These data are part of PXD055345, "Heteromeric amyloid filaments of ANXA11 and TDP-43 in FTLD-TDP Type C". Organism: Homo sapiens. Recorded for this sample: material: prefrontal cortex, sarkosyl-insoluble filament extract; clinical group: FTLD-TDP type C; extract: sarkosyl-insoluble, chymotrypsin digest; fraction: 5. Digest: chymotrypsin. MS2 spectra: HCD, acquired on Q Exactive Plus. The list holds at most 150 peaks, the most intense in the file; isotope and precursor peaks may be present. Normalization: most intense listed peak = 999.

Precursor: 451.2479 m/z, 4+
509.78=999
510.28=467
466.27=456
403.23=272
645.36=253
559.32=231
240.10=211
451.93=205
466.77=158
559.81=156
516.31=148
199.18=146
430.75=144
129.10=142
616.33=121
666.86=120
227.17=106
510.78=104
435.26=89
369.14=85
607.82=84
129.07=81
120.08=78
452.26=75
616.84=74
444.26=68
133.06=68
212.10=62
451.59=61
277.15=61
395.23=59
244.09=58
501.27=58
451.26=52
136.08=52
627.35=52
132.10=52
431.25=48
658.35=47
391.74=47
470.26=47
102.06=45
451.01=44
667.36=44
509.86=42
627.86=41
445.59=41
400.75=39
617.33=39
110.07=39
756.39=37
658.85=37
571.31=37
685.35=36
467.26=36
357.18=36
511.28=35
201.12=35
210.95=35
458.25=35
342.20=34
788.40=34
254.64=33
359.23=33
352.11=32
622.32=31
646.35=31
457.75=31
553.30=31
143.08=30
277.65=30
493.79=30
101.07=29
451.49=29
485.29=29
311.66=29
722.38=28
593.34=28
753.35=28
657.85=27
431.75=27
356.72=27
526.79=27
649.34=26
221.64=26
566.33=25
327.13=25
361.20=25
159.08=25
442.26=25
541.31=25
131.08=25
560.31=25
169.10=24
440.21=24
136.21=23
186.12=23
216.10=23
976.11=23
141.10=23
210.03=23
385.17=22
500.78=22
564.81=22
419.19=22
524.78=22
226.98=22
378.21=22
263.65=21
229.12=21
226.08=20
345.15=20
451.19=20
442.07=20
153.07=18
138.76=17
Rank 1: ILDQTNVSAAAQRRKM, almost certain
Modifications: none
Formula: C74H132N26O24S
Mass error: -0.2 ppm
Share of listed intensity explained: 54%
Cleavages seen: 9 of 15
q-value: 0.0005
Measured neutral mass: 1800.962 Da
Peaks accounted for: {"395.23": "y6++", "430.75": "y7++", "466.27": "y8++", "509.78": "y9++", "559.32": "y10++", "616.33": "y11++", "666.86": "y12++", "788.40": "y14++", "227.17": "b2", "342.20": "b3", "470.26": "b4", "571.31": "b5", "685.35": "b6", "457.75": "y8-NH3++", "500.78": "y9-H2O++", "501.27": "y9-NH3++", "607.82": "y11-NH3++", "657.85": "y12-H2O++", "658.35": "y12-NH3++", "722.38": "y13-NH3++", "553.30": "b5-H2O", "199.18": "a2", "131.08": "int(SA-CO)", "143.08": "int(AA)", "159.08": "int(SA)", "201.12": "int(LD-CO)", "216.10": "int(TN)", "229.12": "int(LD)", "244.09": "int(DQ)", "357.18": "int(LDQ)", "101.07": "imm Q", "431.25": "y7++ iso1", "431.75": "y7++ iso2", "458.25": "y8-NH3++ iso1", "466.77": "y8++ iso1", "510.28": "y9++ iso1", "510.78": "y9++ iso2", "511.28": "y9++ iso3", "559.81": "y10++ iso1", "560.31": "y10++ iso2", "616.84": "y11++ iso1", "617.33": "y11++ iso2", "667.36": "y12++ iso1"}